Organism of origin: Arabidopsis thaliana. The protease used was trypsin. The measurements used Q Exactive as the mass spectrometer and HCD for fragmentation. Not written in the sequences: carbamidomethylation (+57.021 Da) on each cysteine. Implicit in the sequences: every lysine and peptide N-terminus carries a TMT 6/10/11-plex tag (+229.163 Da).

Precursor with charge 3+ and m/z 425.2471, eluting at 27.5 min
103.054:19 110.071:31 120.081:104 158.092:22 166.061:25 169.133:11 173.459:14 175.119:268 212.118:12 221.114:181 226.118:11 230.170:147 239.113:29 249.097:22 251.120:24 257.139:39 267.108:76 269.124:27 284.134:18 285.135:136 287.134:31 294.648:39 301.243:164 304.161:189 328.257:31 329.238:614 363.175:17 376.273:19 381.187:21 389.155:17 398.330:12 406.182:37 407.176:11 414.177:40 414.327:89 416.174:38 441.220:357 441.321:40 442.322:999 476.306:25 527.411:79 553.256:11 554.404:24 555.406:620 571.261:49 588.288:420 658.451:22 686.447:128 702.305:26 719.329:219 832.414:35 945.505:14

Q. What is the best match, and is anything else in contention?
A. VLLMFHER
Certainty: firm

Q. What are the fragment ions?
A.
- 442.322: b2
- 555.406: b3
- 329.238: b1
- 588.288: y4
- 441.220: y3
- 175.119: y1
- 719.329: y5
- 304.161: y2
- 221.114: y3++
- 301.243: a1
- 230.170: tag ion
- 285.135: internal FH
- 686.447: b4
- 120.081: immonium F
- 414.327: a2
- 527.411: a3
- 267.108: internal HE
- 571.261: y4-NH3
- 414.177: internal FHE
- 294.648: y4++
- 257.139: internal FH-CO
- 416.174: internal MFH
- 832.414: y6
- 287.134: y2-NH3
- 110.071: immonium H
- 239.113: internal HE-CO
- 702.305: y5-NH3
- 249.097: internal HE-H2O
- 658.451: a4
- 158.092: y1-NH3
- 945.505: y7

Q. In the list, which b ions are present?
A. b1, b2, b3 and b4.

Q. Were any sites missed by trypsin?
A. None.

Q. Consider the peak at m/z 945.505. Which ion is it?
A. It is y7 at m/z 945.505: the last 7 residues (LLMFHER), charge 1+.